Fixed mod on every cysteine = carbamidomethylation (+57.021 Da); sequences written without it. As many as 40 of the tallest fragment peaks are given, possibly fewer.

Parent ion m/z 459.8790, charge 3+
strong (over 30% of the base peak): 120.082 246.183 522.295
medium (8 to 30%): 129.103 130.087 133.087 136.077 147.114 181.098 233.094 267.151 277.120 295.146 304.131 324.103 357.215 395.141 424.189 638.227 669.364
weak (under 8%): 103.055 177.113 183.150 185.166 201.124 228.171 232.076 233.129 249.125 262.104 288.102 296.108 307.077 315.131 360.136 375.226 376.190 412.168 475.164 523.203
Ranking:
  YCAQDAFFQ(+0.98)VK (prob. 99%)
Mods: deamidation on Q9
Molecular formula: C63H88N14O19S
Precursor mass error: +5.9 ppm
Cleavages seen: 9 of 10
From protein: Delta(3,5)-Delta(2,4)-dienoyl-CoA isomerase, mitochondrial (ECH1, Q13011)
Residues whose order the peaks leave open: Y1-C2
Matched peaks: 147.114 is y1, 246.183 is y2, 375.226 is y3, 522.295 is y4, 669.364 is y5, 324.103 is b2, 395.141 is b3, 523.203 is b4, 638.227 is b5, 129.103 is y1-H2O, 130.087 is y1-NH3, 228.171 is y2-H2O, 357.215 is y3-H2O, 296.108 is a2, 232.076 is int(CA), 249.125 is int(FQ(+0.98)-CO), 267.151 is int(FF-CO), 277.120 is int(FQ(+0.98)), 295.146 is int(FF), 315.131 is int(AQD), 360.136 is int(CAQ), 376.190 is int(FQ(+0.98)V), 424.189 is int(FFQ(+0.98)), 475.164 is int(CAQD), 120.082 is imm(F), 136.077 is imm(Y)

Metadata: The specimen is from Homo sapiens. Conditions of this sample: method: Q Exactive, LC-MS/MS. Protease: trypsin. These are HCD spectra.